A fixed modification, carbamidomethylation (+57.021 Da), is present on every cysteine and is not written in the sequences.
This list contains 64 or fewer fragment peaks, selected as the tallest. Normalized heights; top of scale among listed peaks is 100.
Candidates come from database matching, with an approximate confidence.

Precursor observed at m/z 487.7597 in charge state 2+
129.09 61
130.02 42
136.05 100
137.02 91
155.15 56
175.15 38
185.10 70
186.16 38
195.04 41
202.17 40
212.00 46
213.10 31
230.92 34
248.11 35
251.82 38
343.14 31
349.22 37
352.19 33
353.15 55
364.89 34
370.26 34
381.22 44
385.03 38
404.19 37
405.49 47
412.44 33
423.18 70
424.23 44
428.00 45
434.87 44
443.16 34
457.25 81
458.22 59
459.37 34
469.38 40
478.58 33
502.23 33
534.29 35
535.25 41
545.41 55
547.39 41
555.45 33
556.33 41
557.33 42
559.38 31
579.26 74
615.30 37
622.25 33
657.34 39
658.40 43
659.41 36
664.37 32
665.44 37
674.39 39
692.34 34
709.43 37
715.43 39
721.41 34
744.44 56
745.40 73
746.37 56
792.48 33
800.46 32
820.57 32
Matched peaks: 155.15 y(1), 622.25 y(5), 709.43 y(6), 195.04 b(2), 353.15 b(4), 579.26 b(6), 692.34 b(7), 478.58 precursor-H2O^2
Suggested sequence: HGASPELQK[Label:13C(6)15N(2)] [favoured, 75%]

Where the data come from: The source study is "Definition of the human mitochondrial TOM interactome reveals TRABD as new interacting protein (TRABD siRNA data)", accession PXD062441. Source organism: Homo sapiens. Conditions of this sample: strain: HEK293 Flp-In T-REx; material: whole cell lysate; medium: SILAC DMEM high glucose with 10% dialyzed FBS; time: 72 h after siRNA transfection; silac mix: TRABD siRNA versus non-targeting siRNA. Cleaved with trypsin. MS2 spectra: HCD, acquired on Orbitrap Ascend. MS2 resolution: low (0.5 m/z tolerance).